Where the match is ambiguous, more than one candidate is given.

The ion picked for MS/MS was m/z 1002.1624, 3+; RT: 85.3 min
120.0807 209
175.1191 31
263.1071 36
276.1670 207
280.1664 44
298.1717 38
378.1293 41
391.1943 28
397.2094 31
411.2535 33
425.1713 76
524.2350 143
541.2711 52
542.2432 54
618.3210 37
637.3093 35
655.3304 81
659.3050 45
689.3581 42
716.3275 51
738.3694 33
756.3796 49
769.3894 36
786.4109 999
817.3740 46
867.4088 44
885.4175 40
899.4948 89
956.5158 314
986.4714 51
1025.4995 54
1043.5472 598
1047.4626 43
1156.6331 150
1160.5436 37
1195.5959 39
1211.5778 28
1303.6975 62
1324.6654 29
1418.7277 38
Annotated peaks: 120.0807 imm(F), 175.1191 y1, 276.1670 y2, 378.1293 int DFD, 391.1943 y3, 397.2094 int PALD, 425.1713 b4-H2O, 524.2350 b5-H2O, 542.2432 b5, 618.3210 y5, 655.3304 b6, 659.3050 int PALDFD, 689.3581 y6, 738.3694 b7-H2O, 756.3796 b7, 769.3894 y7-NH3, 786.4109 y7, 867.4088 b8-H2O, 885.4175 b8, 899.4948 y8, 956.5158 y9, 986.4714 b9, 1043.5472 y10, 1156.6331 y11, 1211.5778 b12, 1303.6975 y12, 1324.6654 b13, 1418.7277 y13
Top candidate: DEPTVLTETGPALDFDFISGLPANLDTR
Assignment confidence: secure, 99%
Also possible: n/a
Chemical formula: C133H206N32O47
Calculated monoisotopic mass: 3003.4713 Da
Bonds covered: 19 of 27
Order not fixed by the main ion series: D1-V5, G10-A12, D14-F15, N24-L25

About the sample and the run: Peptides were generated by digestion with trypsin.